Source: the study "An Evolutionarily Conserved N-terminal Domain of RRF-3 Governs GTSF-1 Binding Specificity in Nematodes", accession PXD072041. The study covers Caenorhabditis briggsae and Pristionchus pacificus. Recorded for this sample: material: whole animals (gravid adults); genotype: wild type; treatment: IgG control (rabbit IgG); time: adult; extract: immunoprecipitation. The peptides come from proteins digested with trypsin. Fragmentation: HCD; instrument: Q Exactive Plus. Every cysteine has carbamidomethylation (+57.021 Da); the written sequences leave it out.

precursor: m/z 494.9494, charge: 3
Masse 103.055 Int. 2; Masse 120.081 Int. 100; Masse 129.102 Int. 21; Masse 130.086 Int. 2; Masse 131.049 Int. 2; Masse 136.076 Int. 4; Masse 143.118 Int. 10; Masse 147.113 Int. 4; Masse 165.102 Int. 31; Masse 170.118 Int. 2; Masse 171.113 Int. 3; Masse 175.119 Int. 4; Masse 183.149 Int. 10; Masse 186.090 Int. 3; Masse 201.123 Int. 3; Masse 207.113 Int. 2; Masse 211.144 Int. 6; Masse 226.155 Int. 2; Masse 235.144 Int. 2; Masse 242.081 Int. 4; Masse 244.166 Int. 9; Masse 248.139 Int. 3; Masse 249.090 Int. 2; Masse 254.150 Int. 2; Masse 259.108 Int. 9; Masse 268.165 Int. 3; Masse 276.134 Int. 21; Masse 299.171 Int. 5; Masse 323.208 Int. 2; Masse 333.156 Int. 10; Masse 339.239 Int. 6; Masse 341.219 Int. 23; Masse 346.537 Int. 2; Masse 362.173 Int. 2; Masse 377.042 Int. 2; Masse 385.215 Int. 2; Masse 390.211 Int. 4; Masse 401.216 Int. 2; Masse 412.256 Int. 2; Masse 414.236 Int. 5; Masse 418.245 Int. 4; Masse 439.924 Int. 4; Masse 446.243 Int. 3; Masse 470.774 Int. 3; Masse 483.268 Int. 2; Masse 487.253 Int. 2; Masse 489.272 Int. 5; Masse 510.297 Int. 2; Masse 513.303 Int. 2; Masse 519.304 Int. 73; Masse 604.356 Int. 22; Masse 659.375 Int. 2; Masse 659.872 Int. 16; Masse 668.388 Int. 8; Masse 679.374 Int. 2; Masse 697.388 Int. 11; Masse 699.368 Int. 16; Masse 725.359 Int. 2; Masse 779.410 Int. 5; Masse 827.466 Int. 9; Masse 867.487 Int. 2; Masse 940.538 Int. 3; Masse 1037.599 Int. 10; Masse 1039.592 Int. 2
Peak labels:
- y1, 147.113
- y2, 244.166
- y3, 341.219
- y3^2+, 171.113
- y4, 412.256
- y5, 513.303
- y7, 699.368
- y8, 827.466
- y8^2+, 414.236
- y9^2+, 470.774
- y10, 1037.599
- y10^2+, 519.304
- y12^2+, 604.356
- y13^2+, 668.388
- b2, 276.134
- b3, 333.156
- b4, 446.243
- y1-H2O, 129.102
- y1-NH3, 130.086
- y2-H2O, 226.155
- y3-H2O, 323.208
- y10-H2O^2+, 510.297
- y13-H2O^2+, 659.375
- b2-NH3, 259.108
- a2, 248.139
- a4, 418.245
- parent-NH3^3+, 489.272
- IP-CO internal, 183.149
- IP internal, 211.144
- GIP internal, 268.165
- QGI internal, 299.171
- PLK internal, 339.239
- Imm-F, 120.081
Leading candidate: FQGIPLKGETAPPK (near certain)
Modifications: none | Molecular formula: C69H111N17O19 | Theoretical neutral mass: 1481.8242 Da | Precursor mass error: +1.5 ppm | Explained intensity: 75% | Species: Pristionchus pacificus | Measured neutral mass: 1481.826 Da